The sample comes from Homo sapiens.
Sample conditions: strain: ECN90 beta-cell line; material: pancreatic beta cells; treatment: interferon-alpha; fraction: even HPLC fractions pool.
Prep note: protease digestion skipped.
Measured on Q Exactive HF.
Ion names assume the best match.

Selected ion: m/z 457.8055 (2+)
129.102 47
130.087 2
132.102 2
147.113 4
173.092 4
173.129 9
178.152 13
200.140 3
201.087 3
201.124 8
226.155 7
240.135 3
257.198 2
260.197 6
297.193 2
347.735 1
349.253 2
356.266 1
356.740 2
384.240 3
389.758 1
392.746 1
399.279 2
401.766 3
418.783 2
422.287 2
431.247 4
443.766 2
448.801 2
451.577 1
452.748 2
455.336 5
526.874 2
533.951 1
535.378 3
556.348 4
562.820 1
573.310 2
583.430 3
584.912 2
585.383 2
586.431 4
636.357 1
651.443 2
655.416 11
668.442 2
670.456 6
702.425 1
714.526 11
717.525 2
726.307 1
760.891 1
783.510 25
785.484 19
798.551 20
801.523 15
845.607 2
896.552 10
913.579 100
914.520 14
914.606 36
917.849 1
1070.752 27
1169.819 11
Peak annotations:
m/z 132.102: y1 +I
m/z 260.197: y2 +K
m/z 586.431: y5 +KVV
m/z 714.526: y6 +K
m/z 422.287: y7++ +E
m/z 201.087: b2 +AE
m/z 556.348: b5 +KKV
m/z 655.416: b6 +V
m/z 783.510: b7 +K
m/z 349.253: y6-NH3++
m/z 173.092: a2
m/z 448.801: precursor-H2O++
m/z 914.606: precursor
First choice: AEKKVVKI
Conf.: very likely
Not ruled out: AEKKVVIK [long shot]
Intensity explained: 23%
Observed mass: 913.596 Da